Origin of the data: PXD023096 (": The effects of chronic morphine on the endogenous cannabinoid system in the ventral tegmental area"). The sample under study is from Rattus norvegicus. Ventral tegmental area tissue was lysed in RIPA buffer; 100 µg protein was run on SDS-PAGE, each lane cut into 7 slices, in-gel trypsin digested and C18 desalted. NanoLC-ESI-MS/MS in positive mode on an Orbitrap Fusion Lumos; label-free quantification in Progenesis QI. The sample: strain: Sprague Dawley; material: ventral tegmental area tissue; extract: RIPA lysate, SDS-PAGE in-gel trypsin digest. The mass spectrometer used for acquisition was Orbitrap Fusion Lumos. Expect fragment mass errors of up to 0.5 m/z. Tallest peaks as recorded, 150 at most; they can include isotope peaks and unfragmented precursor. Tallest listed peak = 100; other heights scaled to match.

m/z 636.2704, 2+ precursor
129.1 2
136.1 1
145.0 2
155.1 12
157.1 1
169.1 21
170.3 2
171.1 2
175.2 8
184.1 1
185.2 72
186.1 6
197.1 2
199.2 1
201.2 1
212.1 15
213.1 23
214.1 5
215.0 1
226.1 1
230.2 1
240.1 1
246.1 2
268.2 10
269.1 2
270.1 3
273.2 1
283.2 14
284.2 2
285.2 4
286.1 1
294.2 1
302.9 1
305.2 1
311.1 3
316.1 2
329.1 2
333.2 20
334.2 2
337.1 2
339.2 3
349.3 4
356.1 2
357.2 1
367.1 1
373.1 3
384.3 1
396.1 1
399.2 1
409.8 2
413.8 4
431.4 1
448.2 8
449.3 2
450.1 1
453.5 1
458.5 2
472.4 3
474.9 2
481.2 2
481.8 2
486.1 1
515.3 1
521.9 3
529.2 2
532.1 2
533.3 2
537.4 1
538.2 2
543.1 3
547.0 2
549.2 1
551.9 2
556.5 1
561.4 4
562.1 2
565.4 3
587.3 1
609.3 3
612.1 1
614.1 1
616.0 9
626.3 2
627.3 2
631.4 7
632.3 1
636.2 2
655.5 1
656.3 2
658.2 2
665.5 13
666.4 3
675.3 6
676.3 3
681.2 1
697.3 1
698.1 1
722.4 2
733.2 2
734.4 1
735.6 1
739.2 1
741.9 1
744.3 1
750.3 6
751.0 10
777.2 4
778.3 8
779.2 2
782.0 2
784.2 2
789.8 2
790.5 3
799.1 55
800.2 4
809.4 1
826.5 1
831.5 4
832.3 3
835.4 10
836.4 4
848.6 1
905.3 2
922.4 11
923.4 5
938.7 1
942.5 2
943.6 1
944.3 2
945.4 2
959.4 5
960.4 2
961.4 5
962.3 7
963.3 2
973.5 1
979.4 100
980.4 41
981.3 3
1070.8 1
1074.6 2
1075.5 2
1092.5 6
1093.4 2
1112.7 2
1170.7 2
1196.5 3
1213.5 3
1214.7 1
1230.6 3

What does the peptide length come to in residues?
A total of 12 residues.

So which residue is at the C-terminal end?
R = arginine.

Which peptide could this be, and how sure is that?
VIGS[+79.9663]GCNLDSAR
How sure: 99%

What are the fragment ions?
y1+: 175.2
a2+: 185.2
b2+: 213.1
b3+: 270.1
y3-NH3+: 316.1
y3+: 333.2
b4-H3PO4+: 339.2
y4+: 448.2
y4+ M+1: 449.3
y5+: 561.4
y6+: 675.3
y6+ M+1: 676.3
y7+: 778.3
y7+ M+1: 779.2
y8+: 835.4
y8+ M+1: 836.4
b9-NH3+: 922.4
b9-NH3+ M+1: 923.4
y10-H3PO4+: 961.4